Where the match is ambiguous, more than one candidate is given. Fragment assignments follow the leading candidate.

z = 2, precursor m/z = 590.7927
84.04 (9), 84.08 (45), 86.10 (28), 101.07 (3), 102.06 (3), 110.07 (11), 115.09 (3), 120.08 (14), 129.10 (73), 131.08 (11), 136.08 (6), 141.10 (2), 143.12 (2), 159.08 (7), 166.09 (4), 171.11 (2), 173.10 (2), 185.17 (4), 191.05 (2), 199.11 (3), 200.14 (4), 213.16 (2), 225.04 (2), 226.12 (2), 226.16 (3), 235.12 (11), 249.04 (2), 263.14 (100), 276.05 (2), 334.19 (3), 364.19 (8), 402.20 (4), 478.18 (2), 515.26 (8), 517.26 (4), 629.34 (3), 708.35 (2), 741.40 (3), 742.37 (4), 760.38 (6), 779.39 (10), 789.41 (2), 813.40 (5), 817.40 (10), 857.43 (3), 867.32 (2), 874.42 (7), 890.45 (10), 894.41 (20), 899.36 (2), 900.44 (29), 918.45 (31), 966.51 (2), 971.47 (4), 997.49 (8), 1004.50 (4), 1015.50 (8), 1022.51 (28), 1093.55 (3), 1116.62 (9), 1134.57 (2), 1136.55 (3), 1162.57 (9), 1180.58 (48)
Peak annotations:
166.09,y1
263.14,y2
364.19,y3
708.35,y6
779.39,y7
894.41,y8
1022.51,y9
1093.55,y10
159.08,b2
402.20,b4
629.34,b6
817.40,b8
918.45,b9
1015.50,b10
1004.50,y9-H2O
900.44,b9-H2O
997.49,b10-H2O
131.08,a2
789.41,a8
890.45,a9
1180.58,precursor
171.11,int. TP-CO
199.11,int. TP
200.14,int. AK
84.08,imm(K-NH3)
120.08,imm(F)
Candidates, best first: {"SAKDARGMTPF": "98%"}
Modifications: none
Formula: C50H81N15O16S
Theoretical neutral mass: 1179.5706 Da
Explained intensity: 62%
Protein match: E3 ubiquitin-protein ligase UBR5 (UBR5, O95071)
Species: Homo sapiens
Residues whose order the peaks leave open: G7-M8

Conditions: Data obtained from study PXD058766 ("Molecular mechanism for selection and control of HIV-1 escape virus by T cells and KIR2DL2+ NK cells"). The study's record names Homo sapiens and Human immunodeficiency virus 1. Conditions of this sample: strain: CD4.221-C*12:02; material: B lymphoblastoid cells; treatment: HIV-1 NL4-3 PolV472A infection; genotype: virus Pol V472A mutant; time: 3 days post infection; extract: HLA class I peptides (W6/32 immunoprecipitation); fraction: even fraction pool. Note that the peptides were measured with no protease digestion. The mass spectrometer was Q Exactive HF.